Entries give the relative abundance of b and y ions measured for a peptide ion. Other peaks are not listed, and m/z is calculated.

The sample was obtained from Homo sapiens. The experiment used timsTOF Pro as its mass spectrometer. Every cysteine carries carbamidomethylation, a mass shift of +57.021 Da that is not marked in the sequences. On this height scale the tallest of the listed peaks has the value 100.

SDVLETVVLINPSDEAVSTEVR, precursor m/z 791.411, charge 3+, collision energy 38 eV
645.309/100 (b6)
761.415/82 (y7)
652.310/73 (y12(2+))
595.288/60 (y11(2+))
744.377/53 (b7)
814.928/53 (y15(2+))
503.246/52 (y9(2+))
956.530/44 (b9)
544.261/43 (b5)
274.187/42 (y2)
690.378/38 (y6)
1189.570/38 (y11)
765.394/38 (y14(2+))
1005.485/38 (y9)
302.135/37 (b3)
1303.612/36 (y12)
403.230/34 (y3)
843.446/32 (b8)
504.278/30 (y4)
890.458/26 (y8)
1092.517/22 (y10)
591.310/7 (y5)

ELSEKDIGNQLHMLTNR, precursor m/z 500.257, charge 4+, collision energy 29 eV
503.294/100 (y4)
442.742/96 (y7(2+))
386.200/68 (y6(2+))
884.477/67 (y7)
855.430/66 (b15(2+))
878.444/66 (y15(2+))
390.210/65 (y3)
289.162/64 (y2)
771.393/62 (y6)
634.334/55 (y5)
592.304/47 (y10(2+))
252.150/44 (y4(2+))
1012.536/43 (y8)
330.166/41 (b3)
702.330/38 (b6)
706.359/16 (y12(2+))
815.415/7 (b7)

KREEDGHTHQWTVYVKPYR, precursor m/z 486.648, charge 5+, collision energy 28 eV
563.330/100 (y4)
435.235/76 (y3)
414.246/59 (b3)
545.755/59 (b9(2+))
609.784/54 (b10(2+))
658.315/52 (b5)
802.882/52 (b13(2+))
338.182/51 (y2)
715.337/44 (b6)
753.348/42 (b12(2+))
825.462/39 (y6)
413.235/36 (y6(2+))
662.398/35 (y5)
852.396/32 (b7)
543.289/28 (b4)
1211.657/28 (y9)
462.769/16 (y7(2+))
886.455/15 (y14(2+))
924.530/11 (y7)
702.824/11 (b11(2+))

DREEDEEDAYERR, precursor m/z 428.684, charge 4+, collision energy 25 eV
347.685/100 (y5(2+))
405.199/88 (y6(2+))
331.220/79 (y2)
401.178/55 (b3)
645.247/51 (b5)
774.290/51 (b6)
469.720/45 (y7(2+))
534.241/41 (y8(2+))
530.221/41 (b4)

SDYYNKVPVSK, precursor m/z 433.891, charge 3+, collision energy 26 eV
430.266/100 (y4)
234.145/60 (y2)
366.130/49 (b3)
934.536/43 (y8)
529.334/30 (y5)
657.429/28 (y6)
435.703/27 (b7(2+))
771.472/25 (y7)

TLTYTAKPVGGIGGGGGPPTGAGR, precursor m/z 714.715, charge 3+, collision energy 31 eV
558.299/100 (y6)
781.924/90 (y19(2+))
356.690/78 (y8(2+))
316.187/73 (b3)
442.223/64 (y11(2+))
779.430/62 (b7)
328.180/62 (y7(2+))
940.460/62 (y12)
580.298/60 (b5)
682.357/60 (y17(2+))
303.178/57 (y3)
956.002/53 (b22(2+))
1089.594/53 (b11)
470.733/50 (y12(2+))
883.438/48 (y11)
655.352/48 (y7)
413.712/45 (y10(2+))
215.139/44 (b2)
715.886/44 (b16(2+))
527.275/43 (y13(2+))
964.503/42 (y22(2+))
461.247/42 (y5)
545.301/41 (b11(2+))
746.405/41 (y18(2+))
832.447/40 (y20(2+))
360.199/38 (y4)
913.979/37 (y21(2+))
769.395/35 (y9)
1053.544/34 (y13)
488.279/33 (b9(2+))
1363.708/33 (y17)
826.417/29 (y10)
712.374/26 (y8)
1202.678/25 (b12)
584.297/24 (y15(2+))
975.551/14 (b9)
651.335/5 (b6)
744.396/5 (b17(2+))